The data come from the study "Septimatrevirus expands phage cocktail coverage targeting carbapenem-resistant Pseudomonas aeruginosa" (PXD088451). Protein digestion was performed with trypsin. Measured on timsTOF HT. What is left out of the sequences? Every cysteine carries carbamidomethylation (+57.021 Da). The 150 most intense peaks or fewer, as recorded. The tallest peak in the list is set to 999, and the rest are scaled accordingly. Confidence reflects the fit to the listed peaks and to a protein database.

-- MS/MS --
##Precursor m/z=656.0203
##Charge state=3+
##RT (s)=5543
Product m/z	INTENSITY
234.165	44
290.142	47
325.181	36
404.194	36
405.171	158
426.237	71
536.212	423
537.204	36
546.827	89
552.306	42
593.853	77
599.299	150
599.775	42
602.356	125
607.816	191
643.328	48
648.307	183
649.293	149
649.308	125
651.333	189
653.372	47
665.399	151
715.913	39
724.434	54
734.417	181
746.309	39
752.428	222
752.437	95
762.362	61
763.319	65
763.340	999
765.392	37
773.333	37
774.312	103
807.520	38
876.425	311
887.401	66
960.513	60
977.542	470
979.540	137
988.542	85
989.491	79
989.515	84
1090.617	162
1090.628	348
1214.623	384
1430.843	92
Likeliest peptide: VGPALNLSPQLINLMN(deam)DR (near certain, 98%)
Theoretical neutral mass: 1965.0353 Da
Explained intensity: 72%
Bonds covered: 11 of 17
Protein: Uncharacterized protein (A0A6M4B741)
Residues: 469-486
Observed mass: 1965.039 Da
Residues whose order the peaks leave open: V1-A4, L5-N6, P9-Q10, D17-R18
Assignments: 290.142: y2, 325.181: b4, 405.171: y3, 426.237: int. LSPQ, 536.212: y4, 552.306: b6, 599.299: y10-NH3++, 607.816: y10++, 649.293: y5, 651.333: y11++, 665.399: b7, 724.434: a8, 734.417: b8-H2O, 746.309: y6-NH3, 752.428: b8, 763.340: y6, 876.425: y7, 960.513: b10-NH3, 977.542: b10, 989.515: y8, 1090.628: b11, 1214.623: y10, 1430.843: b14